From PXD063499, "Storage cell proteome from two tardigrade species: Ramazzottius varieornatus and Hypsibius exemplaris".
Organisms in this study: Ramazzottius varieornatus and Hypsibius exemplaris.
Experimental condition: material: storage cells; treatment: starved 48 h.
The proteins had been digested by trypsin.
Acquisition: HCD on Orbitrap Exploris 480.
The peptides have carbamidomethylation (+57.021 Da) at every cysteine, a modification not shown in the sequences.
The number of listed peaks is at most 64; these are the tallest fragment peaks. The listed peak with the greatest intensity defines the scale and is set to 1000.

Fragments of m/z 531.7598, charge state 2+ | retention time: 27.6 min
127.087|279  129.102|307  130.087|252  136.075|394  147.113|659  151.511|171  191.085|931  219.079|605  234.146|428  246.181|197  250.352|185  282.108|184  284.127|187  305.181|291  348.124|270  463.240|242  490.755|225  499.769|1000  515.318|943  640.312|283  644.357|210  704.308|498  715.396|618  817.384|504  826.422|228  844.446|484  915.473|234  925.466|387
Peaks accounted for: 129.102 (y(1)-H2O), 130.087 (y(1)-NH3), 147.113 (y(1)), 191.085 (a(2)), 219.079 (b(2)), 234.146 (y(2)), 305.181 (y(3)), 348.124 (b(3)), 515.318 (y(5)), 644.357 (y(6)), 715.396 (y(7)), 826.422 (y(8)-H2O), 844.446 (y(8)), 915.473 (y(9))
Hits:
- M[Oxidation]AEAEPLASK 0.99
Modified residues: oxidation on M1 | Calculated mass: 1061.5063 Da | Precursor error: -1.2 ppm | Matched intensity: 58% | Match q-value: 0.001 | Protein's organism: Ramazzottius varieornatus | Order not fixed by the main ion series: P6-L7